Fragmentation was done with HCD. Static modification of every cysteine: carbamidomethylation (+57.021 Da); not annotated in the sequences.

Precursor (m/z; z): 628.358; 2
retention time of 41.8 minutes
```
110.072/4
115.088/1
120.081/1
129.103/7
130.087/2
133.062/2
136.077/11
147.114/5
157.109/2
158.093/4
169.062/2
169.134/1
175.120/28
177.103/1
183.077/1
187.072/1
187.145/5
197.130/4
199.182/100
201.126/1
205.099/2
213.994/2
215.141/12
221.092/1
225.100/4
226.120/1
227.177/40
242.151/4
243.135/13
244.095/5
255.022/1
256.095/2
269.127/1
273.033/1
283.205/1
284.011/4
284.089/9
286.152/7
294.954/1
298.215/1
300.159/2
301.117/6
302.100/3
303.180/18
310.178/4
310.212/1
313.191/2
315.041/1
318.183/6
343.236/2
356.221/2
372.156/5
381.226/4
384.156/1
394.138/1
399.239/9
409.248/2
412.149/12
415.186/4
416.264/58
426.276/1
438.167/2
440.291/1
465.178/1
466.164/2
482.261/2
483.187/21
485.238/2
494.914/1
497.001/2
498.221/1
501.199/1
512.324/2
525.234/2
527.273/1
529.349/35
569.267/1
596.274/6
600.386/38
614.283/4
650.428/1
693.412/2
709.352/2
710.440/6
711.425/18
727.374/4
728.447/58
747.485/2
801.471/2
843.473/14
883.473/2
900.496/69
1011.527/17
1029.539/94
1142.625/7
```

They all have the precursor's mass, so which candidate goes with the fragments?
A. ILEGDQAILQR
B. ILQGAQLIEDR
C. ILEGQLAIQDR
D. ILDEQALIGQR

ILEGDQAILQR, candidate A.

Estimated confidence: confident, 99%
Explained peaks:
y1-H2O: 157.109
y1-NH3: 158.093
internal EG-H2O: 169.062
y1: 175.120
internal EG: 187.072
a2: 199.182
internal LE-CO: 215.141
b2: 227.177
internal LQ: 242.151
internal LE: 243.135
internal DQ: 244.095
internal EGD-H2O: 284.089
y2-NH3: 286.152
internal AIL: 298.215
internal LEG: 300.159
internal GDQ: 301.117
internal EGD: 302.100
y2: 303.180
internal QAI: 313.191
b3: 356.221
internal GDQA: 372.156
y3-NH3: 399.239
internal LEGD: 415.186
y3: 416.264
internal QAIL: 426.276
y4-NH3: 512.324
y4: 529.349
y5: 600.386
b7-H2O: 709.352
y6-NH3: 711.425
b7: 727.374
y6: 728.447
y7: 843.473
y8-NH3: 883.473
y8: 900.496
y9-H2O: 1011.527
y9: 1029.539
y10: 1142.625